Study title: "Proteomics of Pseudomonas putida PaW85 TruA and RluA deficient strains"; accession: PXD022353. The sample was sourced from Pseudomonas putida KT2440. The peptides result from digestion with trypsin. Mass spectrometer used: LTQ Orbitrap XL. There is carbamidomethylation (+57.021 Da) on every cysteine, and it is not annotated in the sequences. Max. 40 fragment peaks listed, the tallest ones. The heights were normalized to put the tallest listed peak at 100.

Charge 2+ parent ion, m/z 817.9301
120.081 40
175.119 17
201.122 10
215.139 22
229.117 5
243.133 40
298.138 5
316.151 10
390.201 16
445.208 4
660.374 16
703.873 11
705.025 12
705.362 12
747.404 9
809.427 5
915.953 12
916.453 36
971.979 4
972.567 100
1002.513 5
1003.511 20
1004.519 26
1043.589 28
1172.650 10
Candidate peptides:
* DLSFEAPKSPQIFR (firm, 99%)
Mods: none; Theoretical neutral mass: 1633.8464 Da; Bond coverage: 8 of 13; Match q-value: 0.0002; Protein's organism: Pseudomonas putida; Residues whose order the peaks leave open: D1-L2, P7-K8, P10-F13
Explained peaks: imm. F = 120.081; y1 = 175.119; a2 = 201.122; b2 = 229.117; b3-H2O = 298.138; b3 = 316.151; b4-H2O = 445.208; y5 = 660.374; y12²⁺ = 703.873; y6 = 747.404; parent-NH3²⁺ = 809.427; y8 = 972.567; y9 = 1043.589; y10 = 1172.650